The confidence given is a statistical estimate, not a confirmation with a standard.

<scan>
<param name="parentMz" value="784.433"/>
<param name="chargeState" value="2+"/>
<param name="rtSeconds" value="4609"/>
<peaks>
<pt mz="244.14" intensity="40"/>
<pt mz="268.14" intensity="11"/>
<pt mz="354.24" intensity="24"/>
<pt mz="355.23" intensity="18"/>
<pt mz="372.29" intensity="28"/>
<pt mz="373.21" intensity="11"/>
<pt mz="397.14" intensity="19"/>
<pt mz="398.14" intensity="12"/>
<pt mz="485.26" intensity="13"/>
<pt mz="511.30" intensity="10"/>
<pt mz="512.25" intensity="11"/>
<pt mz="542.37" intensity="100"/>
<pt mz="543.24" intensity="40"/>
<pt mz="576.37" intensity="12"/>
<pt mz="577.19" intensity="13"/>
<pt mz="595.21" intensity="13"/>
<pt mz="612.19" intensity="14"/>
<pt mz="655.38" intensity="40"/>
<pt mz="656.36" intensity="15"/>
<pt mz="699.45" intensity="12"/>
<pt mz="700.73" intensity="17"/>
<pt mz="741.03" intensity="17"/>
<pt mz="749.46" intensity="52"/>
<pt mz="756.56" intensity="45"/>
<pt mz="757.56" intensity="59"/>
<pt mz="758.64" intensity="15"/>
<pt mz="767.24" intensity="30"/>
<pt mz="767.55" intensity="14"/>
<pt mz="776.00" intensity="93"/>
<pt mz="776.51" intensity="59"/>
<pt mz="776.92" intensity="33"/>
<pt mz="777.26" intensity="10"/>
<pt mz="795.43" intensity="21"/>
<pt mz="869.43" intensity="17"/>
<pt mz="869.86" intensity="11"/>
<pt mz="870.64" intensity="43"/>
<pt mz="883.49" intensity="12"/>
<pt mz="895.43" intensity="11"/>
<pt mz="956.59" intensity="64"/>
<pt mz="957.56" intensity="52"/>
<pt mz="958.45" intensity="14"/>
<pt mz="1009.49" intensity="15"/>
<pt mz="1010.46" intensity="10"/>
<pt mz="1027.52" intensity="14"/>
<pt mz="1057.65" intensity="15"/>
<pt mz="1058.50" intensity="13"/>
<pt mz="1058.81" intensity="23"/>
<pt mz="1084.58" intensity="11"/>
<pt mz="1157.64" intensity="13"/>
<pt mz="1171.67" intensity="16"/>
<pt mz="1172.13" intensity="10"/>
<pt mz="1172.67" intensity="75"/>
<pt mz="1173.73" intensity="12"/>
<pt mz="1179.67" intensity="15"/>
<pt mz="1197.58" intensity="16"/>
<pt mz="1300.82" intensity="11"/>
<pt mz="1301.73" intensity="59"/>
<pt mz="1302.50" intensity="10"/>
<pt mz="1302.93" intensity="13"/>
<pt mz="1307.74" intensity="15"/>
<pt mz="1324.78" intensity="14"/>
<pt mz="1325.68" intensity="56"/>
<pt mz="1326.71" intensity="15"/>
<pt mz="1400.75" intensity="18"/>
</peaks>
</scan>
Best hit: APVENTSLTLGLQPK [99%]
Mods: none
Elemental formula: C69H118N18O23
Bonds covered: 12 of 14
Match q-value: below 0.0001
Source protein: 40S ribosomal protein S14 (AB1Y20_021180, A0AB34JHK8)
Protein positions: 8-22
Marked peaks: 244.14 y2; 268.14 b3; 354.24 y3-H2O; 372.29 y3; 397.14 b4; 485.26 y4; 511.30 b5; 542.37 y5; 543.24 y5 isotope; 595.21 b6-NH3; 612.19 b6; 655.38 y6; 656.36 y6 isotope; 699.45 b7; 700.73 y13++; 756.56 y7; 795.43 b8-NH3; 869.43 y8; 895.43 b9-H2O; 956.59 y9; 1009.49 b10-NH3; 1010.46 b10-NH3 isotope; 1057.65 y10; 1058.50 y10 isotope; 1171.67 y11; 1179.67 b12-NH3; 1300.82 y12; 1307.74 b13-NH3; 1324.78 b13

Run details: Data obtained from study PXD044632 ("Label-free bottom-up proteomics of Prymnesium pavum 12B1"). The material is from Prymnesium parvum. Bottom-up label-free proteomics of the haptophyte alga Prymnesium parvum strain 12B1, aimed at finding tryptic peptides that confirm expression of the putative giant PKZILLA polyketide synthase proteins. One cell pellet was digested and injected three times as technical replicates. The sample: strain: 12B1; material: lyophilized cell pellet; extract: tryptic peptides (urea/SDS lysate). Proteolytic enzyme: trypsin. Which instrument and fragmentation? Orbitrap Fusion and CID. MS2 resolution: low (0.5 m/z tolerance).